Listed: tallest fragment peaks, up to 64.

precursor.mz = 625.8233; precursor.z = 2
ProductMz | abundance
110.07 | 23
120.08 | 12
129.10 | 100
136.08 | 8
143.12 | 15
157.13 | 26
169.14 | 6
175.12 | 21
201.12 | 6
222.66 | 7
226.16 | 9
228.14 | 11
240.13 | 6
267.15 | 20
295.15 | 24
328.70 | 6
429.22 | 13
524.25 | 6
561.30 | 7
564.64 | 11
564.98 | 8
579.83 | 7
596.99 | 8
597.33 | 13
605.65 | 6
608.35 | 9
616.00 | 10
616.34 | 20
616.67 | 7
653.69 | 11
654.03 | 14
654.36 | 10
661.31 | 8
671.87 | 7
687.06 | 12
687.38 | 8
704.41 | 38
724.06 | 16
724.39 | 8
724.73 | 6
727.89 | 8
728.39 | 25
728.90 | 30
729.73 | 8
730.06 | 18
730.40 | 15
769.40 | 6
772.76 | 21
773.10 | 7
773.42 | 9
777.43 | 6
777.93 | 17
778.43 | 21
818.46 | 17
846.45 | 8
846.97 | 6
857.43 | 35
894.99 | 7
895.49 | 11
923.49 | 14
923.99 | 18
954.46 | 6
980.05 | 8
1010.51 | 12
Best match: FFVPVHGEYR
Estimated confidence: 98%
Modifications: none; Precursor error: +6.1 ppm; Explained intensity: 19%; Bond coverage: 5 of 9; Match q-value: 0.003; Neutral mass: 1249.632 Da; Residues the ladder does not order: P4-V5, G7-Y9
Peaks accounted for: y7 = 857.43, b2 = 295.15, H immonium = 110.07, y1 = 175.12, a2 = 267.15, y7^2 = 429.22, F immonium = 120.08, Y immonium = 136.08, y5 = 661.31, y4 = 524.25

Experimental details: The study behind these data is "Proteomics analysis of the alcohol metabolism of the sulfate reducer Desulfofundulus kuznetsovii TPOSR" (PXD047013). The biological source of the sample is Desulfofundulus sp. TPOSR. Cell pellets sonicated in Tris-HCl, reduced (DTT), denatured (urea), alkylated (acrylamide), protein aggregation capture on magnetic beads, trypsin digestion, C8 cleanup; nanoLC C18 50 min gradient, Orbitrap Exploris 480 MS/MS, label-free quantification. The sample: strain: TPOSR (DSM 110707); genome: GCF_011393055.1; material: cells; treatment: lactate (20 mM) as electron donor; time: mid-exponential phase. The proteins had been digested by trypsin. How were the spectra acquired? On Orbitrap Exploris 480, using HCD.